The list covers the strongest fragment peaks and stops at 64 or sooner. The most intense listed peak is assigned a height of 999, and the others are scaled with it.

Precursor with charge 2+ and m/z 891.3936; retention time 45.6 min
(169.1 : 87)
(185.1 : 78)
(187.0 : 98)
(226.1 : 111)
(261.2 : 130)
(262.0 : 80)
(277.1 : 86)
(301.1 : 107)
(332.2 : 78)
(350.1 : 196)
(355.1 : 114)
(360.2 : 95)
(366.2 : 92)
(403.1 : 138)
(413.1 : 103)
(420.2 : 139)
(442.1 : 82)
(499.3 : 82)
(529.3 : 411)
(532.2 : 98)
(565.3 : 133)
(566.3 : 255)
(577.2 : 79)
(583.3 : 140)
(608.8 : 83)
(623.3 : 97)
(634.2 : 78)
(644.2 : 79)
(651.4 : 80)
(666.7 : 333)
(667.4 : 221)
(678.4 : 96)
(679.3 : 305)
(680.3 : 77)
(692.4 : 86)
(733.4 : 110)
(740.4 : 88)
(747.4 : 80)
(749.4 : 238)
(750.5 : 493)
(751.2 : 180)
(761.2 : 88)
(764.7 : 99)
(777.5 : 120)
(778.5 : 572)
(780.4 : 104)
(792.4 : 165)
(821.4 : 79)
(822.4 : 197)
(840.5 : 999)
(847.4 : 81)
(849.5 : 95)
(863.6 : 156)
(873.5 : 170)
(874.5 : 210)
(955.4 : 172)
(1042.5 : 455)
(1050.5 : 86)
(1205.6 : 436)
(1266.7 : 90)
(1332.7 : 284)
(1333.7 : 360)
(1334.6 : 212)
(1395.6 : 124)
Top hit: ADNFEYSDPVDGSISR(+10.01) (confident)
Mods: a heavy SILAC label on R16
Formula: C69[13C]6H110N16[15N]4O30
Monoisotopic mass: 1780.7779 Da
Share of listed intensity explained: 33%
Bonds covered: 10 of 15
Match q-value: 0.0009
Species: Homo sapiens
What each peak is:
y8: 840.5
y10: 1042.5
y11: 1205.6
y5: 529.3
y12: 1334.6
y8-H2O: 822.4
y9: 955.4
a4: 420.2
b3: 301.1
b2: 187.0
b6: 740.4
b2-H2O: 169.1
y6: 644.2
b5: 577.2
y1: 185.1

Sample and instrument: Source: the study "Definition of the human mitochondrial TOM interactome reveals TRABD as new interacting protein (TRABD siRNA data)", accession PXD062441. Sample species: Homo sapiens. Sample conditions: strain: HEK293 Flp-In T-REx; material: whole cell lysate; medium: SILAC DMEM high glucose with 10% dialyzed FBS; time: 72 h after siRNA transfection; silac mix: TRABD siRNA versus non-targeting siRNA. Proteins were digested with trypsin. Run on Orbitrap Ascend, fragmented with HCD. Fragment tolerance: 0.5 m/z.